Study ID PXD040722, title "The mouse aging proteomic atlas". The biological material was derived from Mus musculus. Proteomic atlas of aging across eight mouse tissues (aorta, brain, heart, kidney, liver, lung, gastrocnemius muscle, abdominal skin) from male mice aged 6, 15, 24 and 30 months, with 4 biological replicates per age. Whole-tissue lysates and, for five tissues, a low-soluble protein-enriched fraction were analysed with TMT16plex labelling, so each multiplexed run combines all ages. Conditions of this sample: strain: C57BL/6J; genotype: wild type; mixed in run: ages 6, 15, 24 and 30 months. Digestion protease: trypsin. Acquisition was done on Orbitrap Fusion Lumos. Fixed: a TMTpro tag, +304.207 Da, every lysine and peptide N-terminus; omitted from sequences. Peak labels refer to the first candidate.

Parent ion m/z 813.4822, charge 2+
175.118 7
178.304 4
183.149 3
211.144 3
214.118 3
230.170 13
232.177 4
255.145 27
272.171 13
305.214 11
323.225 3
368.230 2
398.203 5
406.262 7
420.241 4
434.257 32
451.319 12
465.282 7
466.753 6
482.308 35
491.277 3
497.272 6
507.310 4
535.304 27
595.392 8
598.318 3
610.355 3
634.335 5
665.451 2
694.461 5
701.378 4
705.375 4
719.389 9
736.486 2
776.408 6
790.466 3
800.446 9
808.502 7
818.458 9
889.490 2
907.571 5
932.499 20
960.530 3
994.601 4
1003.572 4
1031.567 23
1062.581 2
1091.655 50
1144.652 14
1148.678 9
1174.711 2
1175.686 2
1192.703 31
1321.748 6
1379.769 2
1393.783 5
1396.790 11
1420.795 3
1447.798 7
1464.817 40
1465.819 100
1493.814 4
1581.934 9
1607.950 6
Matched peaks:
m/z 175.118: y(1)+ +R
m/z 272.171: y(2)+ +P
m/z 482.308: y(4)+ +PL
m/z 595.392: y(5)+ +I
m/z 694.461: y(6)+ +V
m/z 808.502: y(7)+ +N
m/z 907.571: y(8)+ +V
m/z 994.601: y(9)+ +S
m/z 1091.655: y(10)+ +P
m/z 1192.703: y(11)+ +T
m/z 434.257: b(1)+ +E
m/z 535.304: b(2)+ +T
m/z 719.389: b(4)+ +PS
m/z 818.458: b(5)+ +V
m/z 932.499: b(6)+ +N
m/z 1031.567: b(7)+ +V
m/z 1144.652: b(8)+ +I
m/z 255.145: y(2)-NH3+
m/z 368.230: y(3)-NH3+
m/z 465.282: y(4)-NH3+
m/z 1175.686: y(11)-NH3+
m/z 701.378: b(4)-H2O+
m/z 800.446: b(5)-H2O+
m/z 406.262: a(1)+
m/z 507.310: a(2)+
m/z 790.466: a(5)+
m/z 1003.572: a(7)+
m/z 183.149: int(IP-CO)
m/z 211.144: int(IP)
m/z 214.118: int(VN)
m/z 398.203: int(PSVN)
m/z 497.272: int(PSVNV)
m/z 610.355: int(PSVNVI)
m/z 305.214: intact tag
Peptide call: ETPSVNVIPLPR
Reliability: 99%
Modifications: only the fixed ones | Formula: C67[13C]7H125N17[15N]2O21 | Calculated monoisotopic mass: 1624.9473 Da | Precursor error: +1.6 ppm | Intensity explained: 59% | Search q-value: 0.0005 | Source protein: Mast cell protease 4 (Mcpt4, P21812) | Location: 121-132 | Taxon: Mus musculus | Precursor neutral mass: 1624.950 Da | Residues whose order the peaks leave open: P9-L10